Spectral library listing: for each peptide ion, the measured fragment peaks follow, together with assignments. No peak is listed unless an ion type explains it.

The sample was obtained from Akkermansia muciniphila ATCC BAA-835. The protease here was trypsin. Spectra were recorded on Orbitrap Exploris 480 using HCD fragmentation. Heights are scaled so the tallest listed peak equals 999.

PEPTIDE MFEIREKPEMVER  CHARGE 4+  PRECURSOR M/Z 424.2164
peak 102.055 / 30 "imm. E"
peak 104.053 / 479 "imm. M"
peak 120.081 / 279 "imm. F"
peak 175.119 / 111 "y1"
peak 199.107 / 30 "internal PE-CO"
peak 227.103 / 45 "internal PE"
peak 249.123 / 109 "internal FE-CO"
peak 251.122 / 76 "a2"
peak 277.118 / 65 "internal FE"
peak 304.161 / 86 "y2"
peak 371.681 / 27 "y6-H2O²⁺"
peak 380.687 / 232 "y6²⁺"
peak 403.230 / 190 "y3"
peak 414.245 / 19 "internal REK"
peak 429.568 / 173 "y10³⁺"
peak 472.583 / 156 "y11³⁺"
peak 472.917 / 167 "y11³⁺ 13C"
peak 521.605 / 999 "y12³⁺"
peak 527.333 / 117 "internal IREK"
peak 534.270 / 312 "y4"
peak 578.793 / 23 "y9-NH3²⁺"
peak 587.307 / 29 "y9²⁺"
peak 634.845 / 20 "y10-H2O²⁺"
peak 643.849 / 167 "y10²⁺"
peak 645.308 / 36 "y5-H2O"
peak 663.312 / 148 "y5"
peak 699.363 / 22 "y11-H2O²⁺"
peak 699.859 / 36 "y11-NH3²⁺"
peak 708.371 / 109 "y11²⁺"
peak 760.365 / 183 "y6"
P(correct): 99%

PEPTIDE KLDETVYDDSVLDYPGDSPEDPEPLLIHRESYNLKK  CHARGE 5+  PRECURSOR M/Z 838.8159
peak 129.102 / 164 "y1-H2O"
peak 136.075 / 459 "imm. Y"
peak 147.113 / 49 "y1"
peak 155.081 / 39 "internal PG"
peak 199.108 / 65 "internal PE-CO"
peak 201.124 / 26 "internal TV"
peak 227.103 / 107 "internal PE"
peak 229.118 / 53 "internal LD"
peak 251.103 / 73 "internal SY"
peak 270.109 / 134 "internal PGD"
peak 275.208 / 44 "y2"
peak 279.098 / 45 "internal YD"
peak 328.187 / 41 "internal VLD"
peak 342.130 / 110 "internal PED"
peak 357.141 / 224 "internal PGDS"
peak 392.181 / 28 "internal LDY"
peak 394.124 / 30 "internal YDD"
peak 429.160 / 33 "internal DSPE"
peak 486.254 / 27 "b4"
peak 537.651 / 128 "y13³⁺"
peak 537.985 / 143 "y13³⁺ 13C"
peak 574.760 / 66 "b10-H2O²⁺"
peak 583.233 / 64 "internal PGDSPE"
peak 583.764 / 74 "b10²⁺"
peak 587.302 / 39 "b5"
peak 613.016 / 100 "y15³⁺"
peak 624.293 / 68 "b11-H2O²⁺"
peak 644.367 / 34 "y10²⁺"
peak 668.361 / 36 "b6-H2O"
peak 686.372 / 225 "b6"
peak 700.906 / 46 "y11²⁺"
peak 726.723 / 103 "y18³⁺"
peak 727.057 / 155 "y18³⁺ 13C"
peak 747.352 / 40 "b13²⁺"
peak 755.735 / 35 "y19³⁺"
peak 757.452 / 26 "y12²⁺"
peak 805.973 / 501 "y13²⁺"
peak 845.441 / 999 "y22³⁺"
peak 849.436 / 98 "b7"
peak 870.498 / 45 "y14²⁺"
peak 899.792 / 128 "y23³⁺"
peak 910.518 / 40 "y15-NH3²⁺"
peak 919.023 / 633 "y15²⁺"
peak 964.462 / 58 "b8"
peak 976.533 / 130 "y16²⁺"
peak 1041.061 / 52 "y17²⁺"
peak 1079.494 / 69 "b9"
peak 1133.104 / 89 "y19²⁺"
peak 1148.512 / 168 "b10-H2O"
peak 1166.523 / 158 "b10"
peak 1219.125 / 58 "y21²⁺"
peak 1247.584 / 44 "b11-H2O"
peak 1265.591 / 147 "b11"
peak 1493.703 / 70 "b13"
P(correct): 99%

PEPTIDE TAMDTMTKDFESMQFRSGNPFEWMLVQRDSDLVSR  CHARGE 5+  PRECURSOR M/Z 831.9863
peak 101.071 / 165 "imm. Q"
peak 102.055 / 84 "imm. E"
peak 104.053 / 318 "imm. M"
peak 120.081 / 303 "imm. F"
peak 145.097 / 999 "a2"
peak 159.092 / 542 "imm. W"
peak 173.092 / 680 "b2"
peak 175.119 / 134 "y1"
peak 348.124 / 85 "internal MDT"
peak 419.160 / 84 "b4"
peak 474.306 / 229 "y4"
peak 538.281 / 79 "y9²⁺"
peak 587.813 / 208 "y10²⁺"
peak 644.355 / 418 "y11²⁺"
peak 709.875 / 428 "y12²⁺"
peak 802.914 / 659 "y13²⁺"
peak 847.097 / 108 "y21³⁺"
peak 847.430 / 204 "y21³⁺ 13C"
peak 858.428 / 108 "y14-H2O²⁺"
peak 867.439 / 635 "y14²⁺"
peak 889.772 / 92 "y22³⁺"
peak 940.982 / 111 "y15²⁺"
peak 962.467 / 274 "y24³⁺"
peak 989.510 / 90 "y16²⁺"
peak 995.429 / 100 "b9"
peak 1054.522 / 118 "y26³⁺"
peak 1089.973 / 516 "b19²⁺"
peak 1092.865 / 215 "y27³⁺"
peak 1135.562 / 154 "y28³⁺"
P(correct): 99%